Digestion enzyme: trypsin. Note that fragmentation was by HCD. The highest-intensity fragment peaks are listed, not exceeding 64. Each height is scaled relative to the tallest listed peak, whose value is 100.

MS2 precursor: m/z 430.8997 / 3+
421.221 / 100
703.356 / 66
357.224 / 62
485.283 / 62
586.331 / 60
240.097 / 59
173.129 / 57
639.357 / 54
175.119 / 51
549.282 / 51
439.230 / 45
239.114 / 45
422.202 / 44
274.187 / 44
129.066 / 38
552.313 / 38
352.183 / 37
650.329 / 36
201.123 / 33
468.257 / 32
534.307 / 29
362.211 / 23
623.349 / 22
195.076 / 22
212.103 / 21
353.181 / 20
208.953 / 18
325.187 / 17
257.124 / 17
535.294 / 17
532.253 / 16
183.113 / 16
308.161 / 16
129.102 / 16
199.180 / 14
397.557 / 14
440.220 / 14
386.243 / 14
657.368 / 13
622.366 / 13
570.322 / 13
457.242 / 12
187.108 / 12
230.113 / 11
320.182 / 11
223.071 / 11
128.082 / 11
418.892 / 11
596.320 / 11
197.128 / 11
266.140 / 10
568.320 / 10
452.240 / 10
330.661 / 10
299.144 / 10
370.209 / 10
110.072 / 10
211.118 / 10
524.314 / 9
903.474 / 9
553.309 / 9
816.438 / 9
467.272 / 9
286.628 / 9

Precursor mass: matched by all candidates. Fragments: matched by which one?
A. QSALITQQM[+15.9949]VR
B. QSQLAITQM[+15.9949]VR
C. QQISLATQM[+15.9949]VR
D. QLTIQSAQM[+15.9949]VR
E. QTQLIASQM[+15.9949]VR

C, that is, QQISLATQM[+15.9949]VR. The b and y ions that match come to 5 for A, 7 for B, 9 for C, 5 for D and 7 for E.

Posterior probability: 99%
Fragment ions: y(1) +R = 175.119; y(2) +V = 274.187; y(3) +M[+15.9949] = 421.221; y(4) +Q = 549.282; y(5) +T = 650.329; b(2) +QQ = 257.124; b(3) +I = 370.209; b(4) +S = 457.242; b(5) +L = 570.322; y(3)-CH4SO = 357.224; y(4)-CH4SO = 485.283; y(4)-NH3 = 532.253; y(5)-CH4SO = 586.331; y(6)-CH4SO = 657.368; y(6)-H2O = 703.356; y(6)-H2O 2+ = 352.183; y(7)-H2O = 816.438; y(8)-H2O = 903.474; y(8)-H2O 2+ = 452.240; b(2)-H2O = 239.114; b(2)-NH3 = 240.097; b(3)-NH3 = 353.181; b(4)-H2O = 439.230; b(5)-H2O = 552.313; b(6)-H2O = 623.349; int. IS-CO = 173.129; int. IS-H2O = 183.113; int. IS = 201.123; int. TQ-H2O = 212.103; int. TQ = 230.113